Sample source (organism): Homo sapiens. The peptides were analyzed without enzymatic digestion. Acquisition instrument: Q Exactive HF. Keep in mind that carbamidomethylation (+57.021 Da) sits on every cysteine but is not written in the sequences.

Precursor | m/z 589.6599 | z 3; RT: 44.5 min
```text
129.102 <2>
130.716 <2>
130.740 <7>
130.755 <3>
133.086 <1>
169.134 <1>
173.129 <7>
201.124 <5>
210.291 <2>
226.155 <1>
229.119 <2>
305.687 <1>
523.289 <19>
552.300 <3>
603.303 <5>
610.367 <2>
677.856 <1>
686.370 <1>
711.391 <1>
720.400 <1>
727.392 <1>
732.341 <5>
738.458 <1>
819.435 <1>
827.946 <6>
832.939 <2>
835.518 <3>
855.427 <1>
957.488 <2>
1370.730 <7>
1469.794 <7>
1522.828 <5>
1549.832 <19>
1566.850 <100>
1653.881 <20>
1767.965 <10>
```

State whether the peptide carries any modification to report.
The answer is no.

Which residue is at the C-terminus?
That is glutamine (Q).

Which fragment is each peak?
* 603.303 = y4
* 732.341 = y5
* 957.488 = y7
* 1370.730 = y11
* 1469.794 = y12
* 1566.850 = y13
* 1653.881 = y14
* 201.124 = b2
* 610.367 = b6
* 305.687 = b6^2
* 1549.832 = y13-NH3
* 173.129 = a2
* 226.155 = PK internal

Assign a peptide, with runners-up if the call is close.
LSPVGRVTPKEWRNQ (0.99)

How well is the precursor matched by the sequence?
That is an error of -0.5 ppm, since the calculated m/z is 589.6602.

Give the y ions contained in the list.
y4, y5, y7, y11, y12, y13 and y14.